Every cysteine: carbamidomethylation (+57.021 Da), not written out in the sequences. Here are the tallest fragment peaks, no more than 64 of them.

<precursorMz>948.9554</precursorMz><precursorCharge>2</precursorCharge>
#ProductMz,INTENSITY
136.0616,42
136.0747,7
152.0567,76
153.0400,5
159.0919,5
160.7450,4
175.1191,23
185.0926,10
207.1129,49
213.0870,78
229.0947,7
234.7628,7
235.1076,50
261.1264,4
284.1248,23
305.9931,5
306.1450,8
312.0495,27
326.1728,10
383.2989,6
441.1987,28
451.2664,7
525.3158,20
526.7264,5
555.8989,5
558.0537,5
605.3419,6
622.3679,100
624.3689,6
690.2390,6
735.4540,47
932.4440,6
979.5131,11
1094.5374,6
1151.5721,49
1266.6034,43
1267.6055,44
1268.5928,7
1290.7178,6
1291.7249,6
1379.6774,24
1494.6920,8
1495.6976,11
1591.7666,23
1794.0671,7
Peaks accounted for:
y1 +R: 175.1191
y5: 525.3158
y6 +P: 622.3679
y7 +L: 735.4540
y9 +ED: 979.5131
y10 +D: 1094.5374
y11 +G: 1151.5721
y12 +D: 1266.6034
y13 +I: 1379.6774
y14 +D: 1494.6920
y15 +P: 1591.7666
b2 +SF: 235.1076
b3 +A: 306.1450
y4-17: 451.2664
y6-17: 605.3419
a2: 207.1129
internal-PD-28: 185.0926
internal-PD: 213.0870
internal-APD: 284.1248
internal-PDI: 326.1728
internal-PDID: 441.1987
y12 isotope: 1267.6055
y14 isotope: 1495.6976
Hits:
#1 SFAPDIDGDEDLPGPPVR, very strong
Modifications: none; Calculated monoisotopic mass: 1895.8901 Da; Intensity explained: 73%; Backbone bonds with an ion: 12 of 17; Protein match: Ubiquitin-like modifier-activating enzyme 6 (UBA6, A0AVT1); Residues: 1027-1044; Species: Homo sapiens; Precursor neutral mass: 1895.896 Da; Order taken from the database: S1-F2, E10-D11, G14-V17

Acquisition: Sample source (organism): Homo sapiens. Peptide fragmentation: HCD.